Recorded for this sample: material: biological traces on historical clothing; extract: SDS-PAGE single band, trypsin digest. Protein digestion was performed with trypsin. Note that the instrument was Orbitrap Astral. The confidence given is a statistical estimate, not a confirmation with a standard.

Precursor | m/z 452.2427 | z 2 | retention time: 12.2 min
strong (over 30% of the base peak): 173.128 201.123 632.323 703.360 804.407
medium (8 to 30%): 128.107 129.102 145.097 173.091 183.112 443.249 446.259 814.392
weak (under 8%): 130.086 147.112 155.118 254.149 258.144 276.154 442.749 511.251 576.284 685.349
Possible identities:
#1 VTAGEGLEK | 99%
Modified residues: none | Elemental formula: C38H66N10O15 | Precursor mass error: -0.1 ppm | Explained intensity: 85% | Cleavages seen: 6 of 8 | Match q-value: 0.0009 | Measured neutral mass: 902.471 Da
Peak annotations: 129.10 = y1-18 | 130.09 = y1-17 | 145.10 = int. TA-28 | 147.11 = y1 | 173.09 = int. TA | 173.13 = a2 | 183.11 = b2-18 | 201.12 = b2 | 254.15 = b3-18 | 258.14 = y2-18 | 276.15 = y2 | 446.26 = y4 | 632.32 = y6 | 685.35 = y7-18 | 703.36 = y7 | 804.41 = y8